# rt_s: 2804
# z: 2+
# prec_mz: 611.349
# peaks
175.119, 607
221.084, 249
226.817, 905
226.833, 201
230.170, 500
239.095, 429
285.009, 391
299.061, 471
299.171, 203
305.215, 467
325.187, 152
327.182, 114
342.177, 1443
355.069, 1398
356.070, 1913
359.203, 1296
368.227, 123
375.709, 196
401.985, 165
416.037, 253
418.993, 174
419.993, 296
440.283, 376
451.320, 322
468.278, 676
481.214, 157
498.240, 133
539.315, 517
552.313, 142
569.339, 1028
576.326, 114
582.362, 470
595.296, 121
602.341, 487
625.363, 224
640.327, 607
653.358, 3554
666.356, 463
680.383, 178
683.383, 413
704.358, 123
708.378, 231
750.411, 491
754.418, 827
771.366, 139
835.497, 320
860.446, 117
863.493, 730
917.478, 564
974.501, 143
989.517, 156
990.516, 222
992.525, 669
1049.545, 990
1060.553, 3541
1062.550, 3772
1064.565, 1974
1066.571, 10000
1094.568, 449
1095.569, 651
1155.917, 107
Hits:
1. [TMTpro]-YANPIPSR - 0.99
Modifications: a TMTpro tag on the N-terminus | Molecular formula: C49[13C]7H89N13[15N]2O15 | Explained intensity: 30% | Backbone bonds with an ion: 6 of 7 | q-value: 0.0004 | Order not shown by the fragments: P6-S7
Explained peaks: 175.119: y1, 359.203: y3, 569.339: y5, 683.383: y6, 754.418: y7, 468.278: b1, 539.315: b2, 653.358: b3, 750.411: b4, 863.493: b5, 342.177: y3-NH3, 552.313: y5-NH3, 666.356: y6-NH3, 440.283: a1, 625.363: a3, 835.497: a5, 602.341: parent-H2O++, 325.187: int NPI, 305.215: intact tag

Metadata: Cleaved with trypsin. Acquisition was done on Orbitrap Fusion Lumos.